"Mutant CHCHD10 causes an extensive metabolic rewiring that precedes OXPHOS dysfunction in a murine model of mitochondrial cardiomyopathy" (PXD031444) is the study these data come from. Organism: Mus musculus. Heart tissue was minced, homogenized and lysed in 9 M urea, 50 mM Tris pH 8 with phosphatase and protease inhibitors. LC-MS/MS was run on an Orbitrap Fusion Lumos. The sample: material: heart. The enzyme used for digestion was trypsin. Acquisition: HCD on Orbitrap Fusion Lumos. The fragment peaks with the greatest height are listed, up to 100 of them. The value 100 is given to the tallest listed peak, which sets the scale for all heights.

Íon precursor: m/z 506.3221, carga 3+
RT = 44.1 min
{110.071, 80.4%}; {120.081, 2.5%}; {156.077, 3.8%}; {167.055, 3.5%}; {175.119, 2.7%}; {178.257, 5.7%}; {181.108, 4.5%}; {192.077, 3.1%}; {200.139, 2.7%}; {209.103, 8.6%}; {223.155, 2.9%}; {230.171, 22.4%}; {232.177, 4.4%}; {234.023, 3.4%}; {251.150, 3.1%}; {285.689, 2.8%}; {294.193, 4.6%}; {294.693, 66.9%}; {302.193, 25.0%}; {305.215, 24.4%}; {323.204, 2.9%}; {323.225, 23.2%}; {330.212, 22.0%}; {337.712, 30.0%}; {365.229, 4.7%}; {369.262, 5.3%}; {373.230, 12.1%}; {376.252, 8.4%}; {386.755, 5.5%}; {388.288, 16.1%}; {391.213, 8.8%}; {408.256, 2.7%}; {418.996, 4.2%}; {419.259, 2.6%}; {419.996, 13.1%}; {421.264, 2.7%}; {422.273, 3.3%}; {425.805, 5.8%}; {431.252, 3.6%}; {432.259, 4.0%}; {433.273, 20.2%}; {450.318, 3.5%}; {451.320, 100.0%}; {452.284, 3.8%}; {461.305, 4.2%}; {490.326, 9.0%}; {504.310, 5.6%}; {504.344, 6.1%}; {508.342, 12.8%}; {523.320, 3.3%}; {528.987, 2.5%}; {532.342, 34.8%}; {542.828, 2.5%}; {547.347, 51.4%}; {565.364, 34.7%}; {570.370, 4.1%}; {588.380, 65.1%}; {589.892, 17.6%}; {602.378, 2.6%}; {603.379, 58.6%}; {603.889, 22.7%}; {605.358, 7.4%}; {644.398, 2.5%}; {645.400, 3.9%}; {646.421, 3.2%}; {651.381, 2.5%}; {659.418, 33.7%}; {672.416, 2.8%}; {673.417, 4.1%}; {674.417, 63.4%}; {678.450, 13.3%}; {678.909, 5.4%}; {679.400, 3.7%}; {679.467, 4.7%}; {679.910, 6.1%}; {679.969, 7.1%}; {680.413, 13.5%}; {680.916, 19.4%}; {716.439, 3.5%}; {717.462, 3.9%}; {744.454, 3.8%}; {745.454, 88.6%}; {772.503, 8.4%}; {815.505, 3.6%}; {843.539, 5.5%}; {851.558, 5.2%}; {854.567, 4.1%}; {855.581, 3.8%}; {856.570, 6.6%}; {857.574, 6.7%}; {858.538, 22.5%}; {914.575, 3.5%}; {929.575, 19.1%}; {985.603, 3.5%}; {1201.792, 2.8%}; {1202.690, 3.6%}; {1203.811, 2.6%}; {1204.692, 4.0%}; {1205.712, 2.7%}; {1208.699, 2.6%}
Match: [TMTpro]-QIQALAHK[TMTpro]
Match confidence: 55%
Other candidates: [TMTpro]-QIQAALHK[TMTpro] (10%); [TMTpro]-QLQAALHK[TMTpro] (10%)
Observed mass: 1515.944 Da
Fragment ions (top candidate): immonium H at 110.071; internal-AH-CO at 181.108; internal-AH at 209.103; y2++ at 294.693; intact tag at 305.215; y3++ at 330.212; y4++ at 386.755; y5++ at 422.273; b1+ at 433.273; y1+ at 451.320; y2-H2O+ at 570.370; y2+ at 588.380; a3+ at 646.421; y3+ at 659.418; b3+ at 674.417; a4+ at 717.462; b4+ at 745.454; y4+ at 772.503; y5+ at 843.539; b5+ at 858.538; b6+ at 929.575